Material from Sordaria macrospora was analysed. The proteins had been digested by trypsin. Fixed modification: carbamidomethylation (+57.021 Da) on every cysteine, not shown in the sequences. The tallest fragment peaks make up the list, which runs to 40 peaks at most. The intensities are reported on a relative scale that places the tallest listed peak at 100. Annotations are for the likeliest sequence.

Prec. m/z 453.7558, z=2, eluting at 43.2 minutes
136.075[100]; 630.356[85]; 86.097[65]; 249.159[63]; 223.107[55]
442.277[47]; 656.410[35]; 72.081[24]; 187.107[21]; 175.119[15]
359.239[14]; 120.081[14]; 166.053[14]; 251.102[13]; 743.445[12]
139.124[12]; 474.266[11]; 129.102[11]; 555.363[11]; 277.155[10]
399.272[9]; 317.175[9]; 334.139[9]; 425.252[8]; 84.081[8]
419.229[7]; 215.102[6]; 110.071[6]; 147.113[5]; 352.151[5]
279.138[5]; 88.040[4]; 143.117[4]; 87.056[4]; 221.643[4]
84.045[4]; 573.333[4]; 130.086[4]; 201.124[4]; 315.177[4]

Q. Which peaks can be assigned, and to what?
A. 175.119 -> y1+ +R, 442.277 -> y4+ +PGL, 221.643 -> y4++, 555.363 -> y5+ +L, 656.410 -> y6+ +T, 251.102 -> b2+ +SY, 352.151 -> b3+ +T, 425.252 -> y4-NH3+, 334.139 -> b3-H2O+, 223.107 -> a2+, 86.097 -> imm. L/I, 136.075 -> imm. Y

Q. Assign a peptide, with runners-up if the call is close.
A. SYTLPGLR [confident, 98%]

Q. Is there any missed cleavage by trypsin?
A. No.

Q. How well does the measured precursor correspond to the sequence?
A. Computed m/z 453.7558, giving 0.0 ppm error.